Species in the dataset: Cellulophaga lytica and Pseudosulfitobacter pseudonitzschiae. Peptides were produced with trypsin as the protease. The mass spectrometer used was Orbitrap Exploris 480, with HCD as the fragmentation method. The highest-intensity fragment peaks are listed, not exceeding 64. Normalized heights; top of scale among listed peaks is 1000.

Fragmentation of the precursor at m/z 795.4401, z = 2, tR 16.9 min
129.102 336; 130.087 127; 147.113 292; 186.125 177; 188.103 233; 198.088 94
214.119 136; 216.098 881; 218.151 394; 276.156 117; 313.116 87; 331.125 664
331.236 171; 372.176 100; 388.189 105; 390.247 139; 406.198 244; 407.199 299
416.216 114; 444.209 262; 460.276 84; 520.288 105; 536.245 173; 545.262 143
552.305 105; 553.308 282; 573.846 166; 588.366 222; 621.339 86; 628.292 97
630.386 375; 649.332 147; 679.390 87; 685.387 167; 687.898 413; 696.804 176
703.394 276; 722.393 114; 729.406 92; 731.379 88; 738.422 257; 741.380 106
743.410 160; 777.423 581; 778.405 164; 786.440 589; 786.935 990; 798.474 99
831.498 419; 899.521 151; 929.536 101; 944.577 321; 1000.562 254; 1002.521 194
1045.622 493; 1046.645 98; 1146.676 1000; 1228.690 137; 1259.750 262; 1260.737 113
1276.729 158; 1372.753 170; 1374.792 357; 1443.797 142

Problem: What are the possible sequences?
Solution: NTDITTLKDKELAK (prob. 0.99)

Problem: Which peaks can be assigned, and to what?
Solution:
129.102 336 y1-H2O; 130.087 127 y1-NH3; 147.113 292 y1; 186.125 177 ?; 188.103 233 a2; 198.088 94 b2-H2O
214.119 136 ?; 216.098 881 b2; 218.151 394 y2; 276.156 117 ?; 313.116 87 b3-H2O; 331.125 664 b3
331.236 171 y3; 372.176 100 ?; 388.189 105 ?; 390.247 139 ?; 406.198 244 ?; 407.199 299 ?
416.216 114 a4; 444.209 262 b4; 460.276 84 y4; 520.288 105 ?; 536.245 173 ?; 545.262 143 b5
552.305 105 ?; 553.308 282 ?; 573.846 166 y10²⁺; 588.366 222 y5; 621.339 86 ?; 628.292 97 b6-H2O
630.386 375 y11²⁺; 649.332 147 ?; 679.390 87 y12-NH3²⁺; 685.387 167 y6-H2O; 687.898 413 y12²⁺; 696.804 176 ?
703.394 276 y6; 722.393 114 b13²⁺; 729.406 92 y13-H2O²⁺; 731.379 88 ?; 738.422 257 y13²⁺; 741.380 106 b7-H2O
743.410 160 ?; 777.423 581 ?; 778.405 164 ?; 786.440 589 prec-H2O²⁺; 786.935 990 prec-NH3²⁺; 798.474 99 ?
831.498 419 y7; 899.521 151 ?; 929.536 101 ?; 944.577 321 y8; 1000.562 254 ?; 1002.521 194 b9
1045.622 493 y9; 1046.645 98 ?; 1146.676 1000 y10; 1228.690 137 ?; 1259.750 262 y11; 1260.737 113 ?
1276.729 158 ?; 1372.753 170 b12; 1374.792 357 y12; 1443.797 142 b13

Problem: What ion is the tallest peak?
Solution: m/z: 1146.676 | Ion: y10 | Description: the last 10 residues (TTLKDKELAK), charge 1+